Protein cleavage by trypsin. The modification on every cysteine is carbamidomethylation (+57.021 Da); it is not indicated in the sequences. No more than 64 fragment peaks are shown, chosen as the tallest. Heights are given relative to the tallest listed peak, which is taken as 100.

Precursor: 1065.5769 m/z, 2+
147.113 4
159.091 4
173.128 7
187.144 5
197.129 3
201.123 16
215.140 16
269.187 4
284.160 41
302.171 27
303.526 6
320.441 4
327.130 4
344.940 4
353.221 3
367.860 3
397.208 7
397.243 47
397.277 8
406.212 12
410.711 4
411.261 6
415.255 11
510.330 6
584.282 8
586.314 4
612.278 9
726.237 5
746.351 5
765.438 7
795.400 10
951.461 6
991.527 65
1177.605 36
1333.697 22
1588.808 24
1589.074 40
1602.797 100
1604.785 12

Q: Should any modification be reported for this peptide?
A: No, none.

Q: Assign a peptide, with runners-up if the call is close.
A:
1) TVTLLPGDGVWPELFVCVK: probable

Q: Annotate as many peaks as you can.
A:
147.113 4 y1
159.091 4 immonium W
173.128 7 a2
187.144 5 int TL-CO
197.129 3 int TL-H2O
201.123 16 b2
215.140 16 int TL
269.187 4 unassigned
284.160 41 b3-H2O
302.171 27 b3
303.526 6 unassigned
320.441 4 unassigned
327.130 4 int PGDG
344.940 4 unassigned
353.221 3 unassigned
367.860 3 unassigned
397.208 7 unassigned
397.243 47 b4-H2O
397.277 8 unassigned
406.212 12 y3
410.711 4 unassigned
411.261 6 unassigned
415.255 11 b4
510.330 6 b5-H2O
584.282 8 unassigned
586.314 4 unassigned
612.278 9 int PGDGVW
726.237 5 unassigned
746.351 5 int PELFVC
765.438 7 y6
795.400 10 unassigned
951.461 6 unassigned
991.527 65 y8
1177.605 36 y9
1333.697 22 y11
1588.808 24 unassigned
1589.074 40 unassigned
1602.797 100 y14
1604.785 12 unassigned